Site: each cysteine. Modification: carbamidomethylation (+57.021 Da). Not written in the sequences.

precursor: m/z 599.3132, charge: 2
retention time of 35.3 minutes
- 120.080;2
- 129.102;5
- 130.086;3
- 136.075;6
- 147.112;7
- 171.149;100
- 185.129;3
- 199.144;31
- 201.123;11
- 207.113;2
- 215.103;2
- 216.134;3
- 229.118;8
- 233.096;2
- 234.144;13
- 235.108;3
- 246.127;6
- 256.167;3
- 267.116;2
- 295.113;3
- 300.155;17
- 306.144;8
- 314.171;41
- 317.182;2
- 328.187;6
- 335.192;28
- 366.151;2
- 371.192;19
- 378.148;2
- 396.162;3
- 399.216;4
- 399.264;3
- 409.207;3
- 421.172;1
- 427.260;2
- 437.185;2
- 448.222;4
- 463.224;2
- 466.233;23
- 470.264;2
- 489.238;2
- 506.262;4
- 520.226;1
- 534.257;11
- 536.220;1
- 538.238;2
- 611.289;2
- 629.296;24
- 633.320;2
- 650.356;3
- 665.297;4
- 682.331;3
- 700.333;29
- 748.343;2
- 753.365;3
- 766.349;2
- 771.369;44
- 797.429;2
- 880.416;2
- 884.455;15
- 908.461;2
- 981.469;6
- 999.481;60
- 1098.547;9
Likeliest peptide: VVDLAAYMTSK
Match confidence: 0.99
Alternatives: none in contention
PTMs: none | Elemental formula: C53H88N12O17S | Calculated monoisotopic mass: 1196.6111 Da | Precursor mass error: +0.6 ppm | Bond coverage: 10 of 10 | Order not shown by the fragments: none
Explained peaks:
* 147.112 = y1 +K
* 234.144 = y2 +S
* 335.192 = y3 +T
* 466.233 = y4 +M
* 629.296 = y5 +Y
* 700.333 = y6 +A
* 771.369 = y7 +A
* 884.455 = y8 +L
* 999.481 = y9 +D
* 1098.547 = y10 +V
* 199.144 = b2 +VV
* 314.171 = b3 +D
* 427.260 = b4 +L
* 129.102 = y1-H2O
* 130.086 = y1-NH3
* 216.134 = y2-H2O
* 317.182 = y3-H2O
* 448.222 = y4-H2O
* 611.289 = y5-H2O
* 306.144 = y5-H2O++
* 753.365 = y7-H2O
* 981.469 = y9-H2O
* 171.149 = a2
* 185.129 = internal LA
* 201.123 = internal DL-CO
* 207.113 = internal AY-CO
* 215.103 = internal VD
* 229.118 = internal DL
* 233.096 = internal MT
* 235.108 = internal AY
* 256.167 = internal LAA
* 267.116 = internal YM-CO
* 295.113 = internal YM
* 300.155 = internal DLA
* 328.187 = internal VDL
* 366.151 = internal AYM
* 371.192 = internal DLAA
* 378.148 = internal YMT-H2O
* 396.162 = internal YMT
* 437.185 = internal AAYM
* 136.075 = immonium Y

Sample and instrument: The sample was digested using trypsin. Instrument: Q Exactive HF (fragmentation by HCD).